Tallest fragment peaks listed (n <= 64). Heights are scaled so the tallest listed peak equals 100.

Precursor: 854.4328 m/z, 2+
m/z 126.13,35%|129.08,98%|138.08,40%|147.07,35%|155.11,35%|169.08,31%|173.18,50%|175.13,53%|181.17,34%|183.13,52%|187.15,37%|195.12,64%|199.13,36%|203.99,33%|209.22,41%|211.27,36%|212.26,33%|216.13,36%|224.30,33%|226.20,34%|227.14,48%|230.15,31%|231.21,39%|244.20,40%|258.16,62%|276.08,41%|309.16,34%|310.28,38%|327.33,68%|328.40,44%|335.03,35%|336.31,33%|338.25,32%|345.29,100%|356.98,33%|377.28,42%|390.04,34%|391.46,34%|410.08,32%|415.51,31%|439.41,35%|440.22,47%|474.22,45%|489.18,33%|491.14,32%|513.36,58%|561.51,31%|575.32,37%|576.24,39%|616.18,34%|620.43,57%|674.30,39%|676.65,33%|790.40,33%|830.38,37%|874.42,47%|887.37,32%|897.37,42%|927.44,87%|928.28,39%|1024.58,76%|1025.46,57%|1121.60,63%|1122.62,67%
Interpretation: LPTQM[Oxidation]PPPPIETNEK (confidence 99%)
Molecular formula: C75H122N18O25S; Theoretical neutral mass: 1706.8549 Da; Bonds covered: 11 of 14; Source protein: Ubiquitin carboxyl-terminal hydrolase 8 (Usp8, Q80U87); Taxon: Mus musculus; Measured neutral mass: 1706.851 Da; Stretches of unproven order: L1-P2, T3-Q4, P9-I10
Assignments: 129.08 is y1-H2O | 927.44 is y8 | 1024.58 is y9 | 1121.60 is y10 | 620.43 is y5 | 1025.46 is y9 13C | 183.13 is a2 | 440.22 is b4 | 276.08 is y2 | 928.28 is y8 13C | 830.38 is y7 | 211.27 is b2 | 147.07 is y1 | 390.04 is y3 | 491.14 is y4 | 561.51 is y10(2+)

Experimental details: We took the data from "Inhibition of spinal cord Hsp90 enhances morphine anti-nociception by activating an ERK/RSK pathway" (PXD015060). The origin of the sample is Mus musculus. The study asks how inhibiting Hsp90 in the spinal cord changes mu-opioid receptor signaling and morphine pain relief in mice. For proteomics, spinal cord lysates from mice treated intrathecally with the Hsp90 inhibitor 17-AAG or with vehicle (3 mice each) were compared by label-free quantitative proteomics. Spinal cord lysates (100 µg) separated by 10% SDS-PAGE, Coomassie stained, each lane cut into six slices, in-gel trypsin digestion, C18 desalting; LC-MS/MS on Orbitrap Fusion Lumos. Sample details: material: spinal cord lysate; extract: SDS-PAGE gel slice, in-gel trypsin digest. Acquired on Orbitrap Fusion Lumos. Fragment m/z values are accurate only to about 0.5.